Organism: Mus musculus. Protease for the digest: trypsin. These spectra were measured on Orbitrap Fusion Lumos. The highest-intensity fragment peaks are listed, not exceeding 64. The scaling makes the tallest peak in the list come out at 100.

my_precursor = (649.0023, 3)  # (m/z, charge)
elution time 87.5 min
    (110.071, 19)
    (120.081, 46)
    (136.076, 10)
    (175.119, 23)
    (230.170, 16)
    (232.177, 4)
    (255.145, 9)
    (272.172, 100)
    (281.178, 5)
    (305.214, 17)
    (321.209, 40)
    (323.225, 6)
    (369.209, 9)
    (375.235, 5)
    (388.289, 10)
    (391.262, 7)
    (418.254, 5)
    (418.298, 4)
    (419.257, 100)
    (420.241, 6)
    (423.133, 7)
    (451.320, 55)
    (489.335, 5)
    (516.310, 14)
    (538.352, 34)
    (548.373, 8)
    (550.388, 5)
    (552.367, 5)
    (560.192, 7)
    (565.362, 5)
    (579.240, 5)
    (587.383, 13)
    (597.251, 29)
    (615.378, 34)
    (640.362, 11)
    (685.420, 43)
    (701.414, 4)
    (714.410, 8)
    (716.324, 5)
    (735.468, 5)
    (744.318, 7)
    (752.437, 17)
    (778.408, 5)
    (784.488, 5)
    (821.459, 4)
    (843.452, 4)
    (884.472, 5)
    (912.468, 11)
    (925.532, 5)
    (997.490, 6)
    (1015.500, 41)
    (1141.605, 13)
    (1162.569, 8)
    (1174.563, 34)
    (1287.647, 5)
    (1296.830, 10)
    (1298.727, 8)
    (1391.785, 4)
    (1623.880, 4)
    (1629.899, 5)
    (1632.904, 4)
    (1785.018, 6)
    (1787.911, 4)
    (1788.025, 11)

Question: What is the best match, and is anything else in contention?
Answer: (+304.21)-NPVHC(+57.02)FDLASLDPR
Probability: 99%

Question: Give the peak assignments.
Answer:
110.071,imm. H
120.081,imm. F
175.119,y1
255.145,y2-NH3
272.172,y2
305.214,tag ion
391.262,a1
419.257,b1
423.133,C(+57.02)FD internal
516.310,b2
560.192,HC(+57.02)FD internal
587.383,a3
615.378,b3
752.437,b4
884.472,a5
912.468,b5
1174.563,b7
1287.647,b8
Looks chimeric with: (+304.21)-NPPTEGDFVFSK(+304.21)/3 at m/z 649.36, with y1 451.320, y2 538.352, y3 685.420, b4 714.410, y4 784.488, b5 843.452, b7 1015.500, b8 1162.569